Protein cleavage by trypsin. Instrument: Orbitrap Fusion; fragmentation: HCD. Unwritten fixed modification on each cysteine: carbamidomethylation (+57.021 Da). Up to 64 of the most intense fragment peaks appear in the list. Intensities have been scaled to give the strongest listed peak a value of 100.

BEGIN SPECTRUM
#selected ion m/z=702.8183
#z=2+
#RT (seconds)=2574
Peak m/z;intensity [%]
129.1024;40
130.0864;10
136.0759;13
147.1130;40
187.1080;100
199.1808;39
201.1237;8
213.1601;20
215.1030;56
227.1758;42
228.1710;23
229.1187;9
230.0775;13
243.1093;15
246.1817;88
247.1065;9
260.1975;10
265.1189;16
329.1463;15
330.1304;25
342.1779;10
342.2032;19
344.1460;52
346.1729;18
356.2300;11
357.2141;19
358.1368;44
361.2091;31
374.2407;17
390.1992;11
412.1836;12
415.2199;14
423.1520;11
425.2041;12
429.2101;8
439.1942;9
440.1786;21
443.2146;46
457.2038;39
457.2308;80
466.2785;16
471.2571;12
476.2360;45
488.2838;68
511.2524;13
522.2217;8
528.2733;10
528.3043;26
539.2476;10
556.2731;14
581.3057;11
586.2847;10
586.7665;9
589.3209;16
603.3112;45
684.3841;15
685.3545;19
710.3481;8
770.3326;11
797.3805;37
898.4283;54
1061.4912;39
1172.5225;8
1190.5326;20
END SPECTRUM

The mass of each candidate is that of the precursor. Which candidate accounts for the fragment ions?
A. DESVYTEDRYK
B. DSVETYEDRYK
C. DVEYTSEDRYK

C = DVEYTSEDRYK. Number of matched b and y ions: 4 for A, 4 for B and 10 for C.

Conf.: 0.99
Fragment assignments:
129.1024	y1-H2O
130.0864	y1-NH3
136.0759	imm. Y
147.1130	y1
187.1080	a2
215.1030	b2
344.1460	b3
466.2785	y3
581.3057	y4
586.7665	y9-H2O^2
710.3481	y5
797.3805	y6
898.4283	y7
1061.4912	y8
1172.5225	y9-H2O
1190.5326	y9